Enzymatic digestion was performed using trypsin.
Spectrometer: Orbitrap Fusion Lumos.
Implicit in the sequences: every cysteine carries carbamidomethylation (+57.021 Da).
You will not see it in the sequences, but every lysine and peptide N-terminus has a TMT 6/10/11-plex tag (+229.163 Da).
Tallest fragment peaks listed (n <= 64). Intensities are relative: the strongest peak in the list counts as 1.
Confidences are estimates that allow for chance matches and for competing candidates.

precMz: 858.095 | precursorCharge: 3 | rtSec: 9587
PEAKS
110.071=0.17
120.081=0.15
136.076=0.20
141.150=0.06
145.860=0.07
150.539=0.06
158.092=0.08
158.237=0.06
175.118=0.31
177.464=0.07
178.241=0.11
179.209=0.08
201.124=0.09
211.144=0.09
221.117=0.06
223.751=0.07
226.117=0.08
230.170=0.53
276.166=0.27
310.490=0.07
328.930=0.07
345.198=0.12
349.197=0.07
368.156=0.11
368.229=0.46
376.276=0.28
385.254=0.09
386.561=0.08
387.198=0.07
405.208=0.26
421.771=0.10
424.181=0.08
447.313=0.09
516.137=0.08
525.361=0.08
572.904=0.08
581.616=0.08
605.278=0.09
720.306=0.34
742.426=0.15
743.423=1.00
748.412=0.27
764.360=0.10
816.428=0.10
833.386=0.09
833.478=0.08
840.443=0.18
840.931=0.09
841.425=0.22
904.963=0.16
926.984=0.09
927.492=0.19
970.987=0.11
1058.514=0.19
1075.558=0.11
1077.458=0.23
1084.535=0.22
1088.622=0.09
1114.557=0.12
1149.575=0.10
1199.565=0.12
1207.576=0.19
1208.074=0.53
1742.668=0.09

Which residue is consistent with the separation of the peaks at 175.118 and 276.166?
gap=101.048; residue=threonine (T); residue mass=101.048

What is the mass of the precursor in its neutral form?
It comes to 2571.263 Da, via (m/z − 1.00728) × 3.

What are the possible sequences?
DMEDLEDVFKQMLDETR
Reliability: very strong

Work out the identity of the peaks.
120.081: imm. F
158.092: y1-NH3
175.118: y1
230.170: whole tag
276.166: y2
345.198: b1
387.198: y3-H2O
405.208: y3
605.278: b3
720.306: b4
748.412: y10(2+)
764.360: y6
833.386: b5
840.931: b10(2+)
904.963: b11(2+)
926.984: y13(2+)
927.492: y13(2+) 13C
1077.458: b7
1084.535: b14(2+)
1114.557: y16(2+)
1199.565: b16(2+)

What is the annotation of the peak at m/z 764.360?
The ion observed at m/z 764.360 is y6. It represents the last 6 residues (MLDETR), charge 1+.

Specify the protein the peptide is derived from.
Complement factor B (CFB, A0ABI7YSR0), residues 457 to 473.

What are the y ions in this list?
y1, y2, y3, y6, y10, y13 and y16.

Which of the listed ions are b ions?
b1, b3, b4, b5, b7, b10, b11, b14 and b16.